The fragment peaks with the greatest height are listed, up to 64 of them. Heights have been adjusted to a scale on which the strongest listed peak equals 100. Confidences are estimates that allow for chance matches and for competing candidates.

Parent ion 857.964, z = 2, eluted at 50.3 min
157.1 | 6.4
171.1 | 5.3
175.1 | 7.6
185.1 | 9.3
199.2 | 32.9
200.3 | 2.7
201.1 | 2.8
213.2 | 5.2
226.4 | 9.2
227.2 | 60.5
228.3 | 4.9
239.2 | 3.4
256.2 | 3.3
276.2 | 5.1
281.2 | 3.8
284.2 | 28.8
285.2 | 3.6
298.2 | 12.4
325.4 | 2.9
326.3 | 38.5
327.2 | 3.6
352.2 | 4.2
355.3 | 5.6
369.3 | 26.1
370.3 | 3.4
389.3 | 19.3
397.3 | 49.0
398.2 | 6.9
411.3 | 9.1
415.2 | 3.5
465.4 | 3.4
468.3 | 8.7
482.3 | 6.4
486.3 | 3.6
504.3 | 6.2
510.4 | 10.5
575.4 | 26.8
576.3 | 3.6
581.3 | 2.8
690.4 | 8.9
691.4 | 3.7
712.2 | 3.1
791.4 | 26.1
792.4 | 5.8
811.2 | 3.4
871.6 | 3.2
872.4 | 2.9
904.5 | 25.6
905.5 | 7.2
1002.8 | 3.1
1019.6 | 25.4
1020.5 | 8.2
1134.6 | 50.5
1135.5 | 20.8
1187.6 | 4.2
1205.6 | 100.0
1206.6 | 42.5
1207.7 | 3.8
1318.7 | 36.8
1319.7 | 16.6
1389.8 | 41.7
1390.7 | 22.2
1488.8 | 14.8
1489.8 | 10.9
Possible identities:
1) ILVAIADDITDADLTR | 0.99
Protein match: SLH domain-containing protein (Ccel_3398, B8I1Q1); Location: 164-179; Precursor neutral mass: 1713.913 Da; Residues whose order the peaks leave open: none
Identified fragments: y1-H2O (157.1), y1 (175.1), a2 (199.2), b2 (227.2), y2 (276.2), a3 (298.2), b3 (326.3), a4 (369.3), y3 (389.3), b4 (397.3), b4 13C (398.2), a5 (482.3), y4-H2O (486.3), y4 (504.3), b5 (510.4), y5 (575.4), y5 13C (576.3), b6 (581.3), y6 (690.4), y6 13C (691.4), y7 (791.4), y7 13C (792.4), y8 (904.5), y8 13C (905.5), y9 (1019.6), y9 13C (1020.5), y10 (1134.6), y10 13C (1135.5), y11-H2O (1187.6), y11 (1205.6), y11 13C (1206.6), y12 (1318.7), y12 13C (1319.7), y13 (1389.8), y13 13C (1390.7), y14 (1488.8), y14 13C (1489.8)

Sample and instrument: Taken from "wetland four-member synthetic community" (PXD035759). Sample details: organism: Ruminiclostridium cellulolyticum + Desulfovibrio vulgaris + Methanospirillum hungatei + Methanosaeta concilii; strain: H10 + Hildenborough + JF-1 + GP6; material: cells (quad-culture cell pellet); medium: modified VM medium with 10 g/L cellulose. The peptides come from proteins digested with trypsin. Acquisition details: instrument LTQ Orbitrap Elite, fragmentation HCD. Expect fragment mass errors of up to 0.5 m/z.